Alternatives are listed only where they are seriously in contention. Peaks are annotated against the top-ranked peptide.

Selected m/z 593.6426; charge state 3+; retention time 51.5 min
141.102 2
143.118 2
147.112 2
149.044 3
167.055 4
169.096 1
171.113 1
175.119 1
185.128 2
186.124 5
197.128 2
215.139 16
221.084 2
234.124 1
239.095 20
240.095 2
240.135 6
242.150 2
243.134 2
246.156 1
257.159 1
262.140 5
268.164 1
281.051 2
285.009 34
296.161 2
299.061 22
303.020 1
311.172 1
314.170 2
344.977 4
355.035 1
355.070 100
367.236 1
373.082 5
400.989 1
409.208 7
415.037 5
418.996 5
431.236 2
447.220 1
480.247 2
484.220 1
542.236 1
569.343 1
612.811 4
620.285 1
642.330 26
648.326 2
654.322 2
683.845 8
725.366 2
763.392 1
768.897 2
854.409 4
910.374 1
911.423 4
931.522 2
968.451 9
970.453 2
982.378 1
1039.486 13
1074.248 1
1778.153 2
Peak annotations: 642.330 y6; 215.139 a2; 1039.486 y11; 968.451 y10; 683.845 y14(2+); 612.811 y12(2+); 911.423 y9; 854.409 y8; 314.170 b3; 296.161 b3-H2O; 243.134 b2; 242.150 int(AVA); 768.897 y16(2+); 648.326 y13(2+); 431.236 y4; 246.156 y2; 447.220 y9-H2O(2+); 175.119 y1
Best match: EIAVAAK(+57.02)AGGPDPNANAR (prob. 0.90)
Formula: C74H123N25O26
Calculated monoisotopic mass: 1777.9071 Da
Explained intensity: 27%
Bond coverage: 13 of 17
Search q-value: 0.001
Protein match: Probable transcriptional regulatory protein Bd1964 (Bd1964, P62033)
Location: 27-44
Measured neutral mass: 1777.906 Da
Residues whose order the peaks leave open: E1-I2, P11-D12, P13-N14, A15-N16

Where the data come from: Experimental condition: organism: Bdellovibrio bacteriovorus; material: cells; extract: whole cell extract; method: Q Exactive, HCD, 120 min gradient. Digest: trypsin. How were the ions fragmented? By HCD.